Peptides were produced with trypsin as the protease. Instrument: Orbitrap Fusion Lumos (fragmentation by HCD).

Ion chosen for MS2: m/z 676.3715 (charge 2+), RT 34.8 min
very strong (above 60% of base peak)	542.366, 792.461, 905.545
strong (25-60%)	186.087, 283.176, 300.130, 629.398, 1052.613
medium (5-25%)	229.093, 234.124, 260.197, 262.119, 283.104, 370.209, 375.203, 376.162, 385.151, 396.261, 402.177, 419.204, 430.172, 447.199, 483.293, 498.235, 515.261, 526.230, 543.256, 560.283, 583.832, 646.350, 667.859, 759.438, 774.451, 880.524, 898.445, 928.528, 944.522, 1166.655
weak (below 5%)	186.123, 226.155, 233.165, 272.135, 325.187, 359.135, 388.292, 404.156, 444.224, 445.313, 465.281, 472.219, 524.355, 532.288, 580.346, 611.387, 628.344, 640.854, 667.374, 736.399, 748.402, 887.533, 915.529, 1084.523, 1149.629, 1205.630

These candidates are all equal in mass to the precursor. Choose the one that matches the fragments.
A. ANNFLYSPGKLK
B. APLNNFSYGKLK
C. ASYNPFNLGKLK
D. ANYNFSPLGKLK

Choose A, ANNFLYSPGKLK. b and y ions with a match: 16 for A, 5 for B, 5 for C and 8 for D.

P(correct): 99%
Peak identities:
y2: 260.197
y3: 388.292
y4: 445.313
y5: 542.366
y6: 629.398
y7: 792.461
y8: 905.545
y9: 1052.613
y10: 1166.655
y10 2+: 583.832
y11 2+: 640.854
b2: 186.087
b3: 300.130
b4: 447.199
b5: 560.283
b11: 1205.630
y6-H2O: 611.387
y7-H2O: 774.451
y8-H2O: 887.533
y10-NH3: 1149.629
b3-NH3: 283.104
b4-NH3: 430.172
b5-NH3: 543.256
a3: 272.135
a4: 419.204
a5: 532.288
p-NH3 2+: 667.859
int GK: 186.123
int NN: 229.093
int NF-CO: 234.124
int NF: 262.119
int PGK: 283.176
int SPGK: 370.209
int NFL: 375.203
int NNF: 376.162
int PGKL: 396.261